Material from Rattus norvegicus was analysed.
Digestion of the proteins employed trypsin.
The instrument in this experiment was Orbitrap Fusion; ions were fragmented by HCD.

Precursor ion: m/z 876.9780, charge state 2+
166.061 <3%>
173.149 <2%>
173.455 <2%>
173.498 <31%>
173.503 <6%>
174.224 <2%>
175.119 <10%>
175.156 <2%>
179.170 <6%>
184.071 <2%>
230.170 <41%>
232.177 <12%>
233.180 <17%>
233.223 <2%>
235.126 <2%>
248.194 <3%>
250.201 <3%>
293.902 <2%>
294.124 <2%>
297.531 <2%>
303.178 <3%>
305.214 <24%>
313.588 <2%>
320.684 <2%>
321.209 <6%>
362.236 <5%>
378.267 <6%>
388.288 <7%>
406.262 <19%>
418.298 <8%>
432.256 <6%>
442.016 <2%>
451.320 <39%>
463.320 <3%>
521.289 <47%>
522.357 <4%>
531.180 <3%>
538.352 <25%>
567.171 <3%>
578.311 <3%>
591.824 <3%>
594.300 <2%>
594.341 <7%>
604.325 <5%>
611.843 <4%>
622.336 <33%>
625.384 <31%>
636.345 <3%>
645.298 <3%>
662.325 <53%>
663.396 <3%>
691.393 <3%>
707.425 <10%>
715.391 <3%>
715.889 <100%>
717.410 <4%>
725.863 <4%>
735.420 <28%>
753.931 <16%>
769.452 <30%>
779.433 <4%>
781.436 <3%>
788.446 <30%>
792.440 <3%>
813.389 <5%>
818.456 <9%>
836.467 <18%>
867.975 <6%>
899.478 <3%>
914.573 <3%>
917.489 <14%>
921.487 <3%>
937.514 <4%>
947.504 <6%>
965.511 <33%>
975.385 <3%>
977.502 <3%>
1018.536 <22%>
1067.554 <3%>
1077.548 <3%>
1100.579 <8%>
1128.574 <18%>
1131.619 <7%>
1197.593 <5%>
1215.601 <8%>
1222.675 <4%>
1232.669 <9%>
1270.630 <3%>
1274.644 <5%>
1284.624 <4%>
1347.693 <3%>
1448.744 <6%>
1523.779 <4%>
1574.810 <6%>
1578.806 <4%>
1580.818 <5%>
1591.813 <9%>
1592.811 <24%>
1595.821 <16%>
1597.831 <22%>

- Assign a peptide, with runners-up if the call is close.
  [+304.2071]-TDTLTEYSSK[+304.2071]
Match probability: 99%

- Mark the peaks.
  {"whole tag": 305.21, "a1": 378.27, "b1": 406.26, "y1": 451.32, "b2": 521.29, "y2": 538.35, "a3": 594.34, "b3-18": 604.33, "b3": 622.34, "y3": 625.38, "a4": 707.43, "b4-18": 717.41, "b4": 735.42, "y4": 788.45, "b5-18": 818.46, "b5": 836.47, "p-18(2+)": 867.98, "y5-18": 899.48, "y5": 917.49, "a6": 937.51, "b6-18": 947.50, "b6": 965.51, "y6": 1018.54, "a7": 1100.58, "b7": 1128.57, "y7": 1131.62, "b8-18": 1197.59, "b8": 1215.60, "y8": 1232.67, "b9-18": 1284.62, "y9": 1347.69}

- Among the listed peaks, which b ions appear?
  b1, b2, b3, b4, b5, b6, b7 and b8.

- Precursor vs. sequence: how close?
  Using the theoretical m/z of 876.9792, one obtains an error of -1.4 ppm.

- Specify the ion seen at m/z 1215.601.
  Peak m/z 1215.601 -> b8: the first 8 residues (TDTLTEYS), charge 1+.

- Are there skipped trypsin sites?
  No, none.